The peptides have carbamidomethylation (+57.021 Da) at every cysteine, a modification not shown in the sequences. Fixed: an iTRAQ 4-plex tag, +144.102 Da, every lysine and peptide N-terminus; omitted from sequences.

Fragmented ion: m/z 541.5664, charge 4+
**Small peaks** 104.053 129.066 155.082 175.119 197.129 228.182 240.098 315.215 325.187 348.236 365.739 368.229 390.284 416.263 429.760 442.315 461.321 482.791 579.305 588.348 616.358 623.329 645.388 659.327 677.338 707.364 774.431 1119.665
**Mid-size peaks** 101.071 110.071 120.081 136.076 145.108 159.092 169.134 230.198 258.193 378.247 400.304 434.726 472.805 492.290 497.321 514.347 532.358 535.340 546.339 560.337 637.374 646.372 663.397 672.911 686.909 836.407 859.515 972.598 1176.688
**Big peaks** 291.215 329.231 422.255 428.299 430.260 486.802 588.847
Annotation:
m/z 291.215: y_1
m/z 422.255: y_2
m/z 535.340: y_3
m/z 663.397: y_4
m/z 258.193: b_1
m/z 329.231: b_2
m/z 365.739: b_4^2
m/z 859.515: b_5
m/z 430.260: b_5^2
m/z 972.598: b_6
m/z 486.802: b_6^2
m/z 1119.665: b_7
m/z 560.337: b_7^2
m/z 1176.688: b_8
m/z 588.847: b_8^2
m/z 637.374: b_9^2
m/z 686.909: b_10^2
m/z 645.388: y_4-H2O
m/z 646.372: y_4-NH3
m/z 774.431: y_5-NH3
m/z 230.198: a_1
m/z 155.082: int. GP
m/z 169.134: int. PV-CO
m/z 197.129: int. PV
m/z 325.187: int. PVQ
m/z 101.071: Imm-Q
m/z 104.053: Imm-M
m/z 120.081: Imm-F
m/z 145.108: whole tag
Match: IAKEEIFGPVQQIMK (high)
Elemental formula: C91[13C]9H167N22[15N]3O25S
Monoisotopic mass: 2162.2499 Da
Share of listed intensity explained: 61%
Bonds covered: 13 of 14
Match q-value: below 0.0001
Order taken from the database: K3-E4

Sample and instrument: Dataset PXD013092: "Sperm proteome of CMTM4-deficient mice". Taxon: Mus musculus. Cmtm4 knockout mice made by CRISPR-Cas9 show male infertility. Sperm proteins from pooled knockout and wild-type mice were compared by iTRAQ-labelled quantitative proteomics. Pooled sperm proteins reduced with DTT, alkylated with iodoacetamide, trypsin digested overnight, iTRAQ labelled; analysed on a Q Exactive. Sample conditions: material: sperm; itraq mix: Cmtm4 knockout and wild type. The protease here was trypsin. Acquired on Q Exactive.